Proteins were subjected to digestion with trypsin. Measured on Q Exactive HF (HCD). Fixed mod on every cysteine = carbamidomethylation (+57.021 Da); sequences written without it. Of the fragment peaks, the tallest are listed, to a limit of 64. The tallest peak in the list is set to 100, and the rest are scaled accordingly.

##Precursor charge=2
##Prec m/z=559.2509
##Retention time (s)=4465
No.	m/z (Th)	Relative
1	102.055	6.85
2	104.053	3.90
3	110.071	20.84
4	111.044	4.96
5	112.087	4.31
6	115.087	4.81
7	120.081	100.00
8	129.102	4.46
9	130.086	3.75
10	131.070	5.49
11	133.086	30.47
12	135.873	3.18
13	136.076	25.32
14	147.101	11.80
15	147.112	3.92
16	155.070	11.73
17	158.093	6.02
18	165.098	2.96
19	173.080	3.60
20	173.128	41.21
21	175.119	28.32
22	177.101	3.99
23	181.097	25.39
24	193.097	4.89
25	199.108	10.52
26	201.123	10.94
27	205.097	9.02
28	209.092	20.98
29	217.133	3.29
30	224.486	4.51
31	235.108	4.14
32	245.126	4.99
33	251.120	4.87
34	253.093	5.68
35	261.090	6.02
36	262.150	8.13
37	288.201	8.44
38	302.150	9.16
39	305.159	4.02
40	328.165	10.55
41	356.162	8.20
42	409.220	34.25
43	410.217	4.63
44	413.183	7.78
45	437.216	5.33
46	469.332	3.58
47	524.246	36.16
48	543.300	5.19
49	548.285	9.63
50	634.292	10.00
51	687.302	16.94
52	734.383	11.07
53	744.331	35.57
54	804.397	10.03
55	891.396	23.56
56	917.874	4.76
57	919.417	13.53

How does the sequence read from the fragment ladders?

The precursor's neutral mass is 1116.487 Da, given m/z 559.2509 and charge 2+.

In the y series, reading runs from the C-terminus and begins at water plus a proton (19.018):
y1 175.119: +156.101 = R
y2 262.150: +87.031 = S
y3 409.220: +147.070 = F
y4 524.246: +115.026 = D
y5 687.302: +163.056 = Y
y6 744.331: +57.029 = G
y7 891.396: +147.065 = F
From the last y ion up to MH+: 226.10 = a gap, perhaps E + P

Together the steps give <gap 226.10>FGYDFSR, with each open stretch written as its mass.

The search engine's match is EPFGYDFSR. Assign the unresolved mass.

226.10 Da is EP, whose residues add up to 226.095.
The whole peptide comes to 1116.488 Da, against 1116.487 measured.

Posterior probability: 0.99
Fragment assignments: a1 102.055; immonium R-NH3 112.087; immonium F 120.081; immonium Y 136.076; y1-NH3 158.093; y1 175.119; FG-CO internal 177.101; a2 199.108; FG internal 205.097; b2-H2O 209.092; FS internal 235.108; y2-NH3 245.126; y2 262.150; PFG internal 302.150; b3-H2O 356.162; y3 409.220; b4-H2O 413.183; y4 524.246; y5 687.302; y6 744.331; y7 891.396